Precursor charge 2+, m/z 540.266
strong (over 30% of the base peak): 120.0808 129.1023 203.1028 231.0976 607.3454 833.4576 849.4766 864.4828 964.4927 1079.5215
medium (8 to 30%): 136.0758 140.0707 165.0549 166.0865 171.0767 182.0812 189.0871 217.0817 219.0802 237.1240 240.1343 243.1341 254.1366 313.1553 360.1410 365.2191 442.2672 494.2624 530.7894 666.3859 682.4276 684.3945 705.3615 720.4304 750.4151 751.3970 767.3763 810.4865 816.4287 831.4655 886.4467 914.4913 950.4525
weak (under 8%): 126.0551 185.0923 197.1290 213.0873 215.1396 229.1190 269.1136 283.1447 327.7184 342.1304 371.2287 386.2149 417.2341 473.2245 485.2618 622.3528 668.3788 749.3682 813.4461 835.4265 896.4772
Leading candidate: DMKTKYFF 99%
Theoretical neutral mass: 1078.5158 Da
Bond coverage: 5 of 7
Protein match: Signal peptidase complex subunit 3 (SPCS3, P61009)
Position in protein: 122-129
Taxon: Homo sapiens
Annotation: 1079.5215 prec | 120.0808 imm. F | 964.4927 y(7) | 833.4576 y(6) | 705.3615 y(5) | 166.0865 y(1) | 816.4287 y(6)-17 | 136.0758 imm. Y | 219.0802 a(2) | 313.1553 y(2) | 767.3763 b(6) | 417.2341 y(6)^2+ | 749.3682 b(6)-18
Looks chimeric with: TEEILEKAF (2+, m/z 540.29): 231.0976 b(2) | 237.1240 y(2) | 360.1410 b(3) | 365.2191 y(3) | 473.2245 b(4) | 494.2624 y(4) | 607.3454 y(5) | 720.4304 y(6) | 849.4766 y(7)

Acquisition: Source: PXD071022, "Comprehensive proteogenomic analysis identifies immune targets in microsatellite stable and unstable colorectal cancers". The sample was prepared from Homo sapiens. No protease step here; the peptides were measured undigested. Source instrument: Orbitrap Ascend.